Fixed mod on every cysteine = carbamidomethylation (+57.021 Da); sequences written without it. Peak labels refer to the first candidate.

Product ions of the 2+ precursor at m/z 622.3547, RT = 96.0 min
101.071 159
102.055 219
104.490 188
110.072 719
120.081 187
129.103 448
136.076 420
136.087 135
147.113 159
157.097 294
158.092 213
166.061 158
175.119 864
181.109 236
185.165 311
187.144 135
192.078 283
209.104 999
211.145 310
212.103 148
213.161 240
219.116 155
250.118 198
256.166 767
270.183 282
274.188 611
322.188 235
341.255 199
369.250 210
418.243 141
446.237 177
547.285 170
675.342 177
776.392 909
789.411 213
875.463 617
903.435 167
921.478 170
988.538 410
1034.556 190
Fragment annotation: y1 175.119; y4 446.237; y5 547.285; y6 675.342; y7 776.392; y8 875.463; y9 988.538; b2 157.097; b3 256.166; b4 369.250; y1-NH3 158.092; a2 129.103; a4 341.255; internal-VL-CO 185.165; internal-VL 213.161; internal-GVL 270.183; immonium Q 101.071; immonium E 102.055
Peptide call: VGVLVTQTAAER (99%)
Formula: C53H94N16O18
Precursor error: +1.3 ppm
Intensity explained: 52%
Cleavages seen: 8 of 11
Protein: Aldehyde dehydrogenase (NAD) family protein (L490_4797, A0ABR4RFC1)
Measured neutral mass: 1242.695 Da
Order not fixed by the main ion series: V1-G2, A9-E11

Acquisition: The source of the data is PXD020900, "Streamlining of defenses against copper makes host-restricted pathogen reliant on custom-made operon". The analysed material came from Bordetella bronchiseptica. Protease: trypsin. For these measurements the instrument was Q Exactive.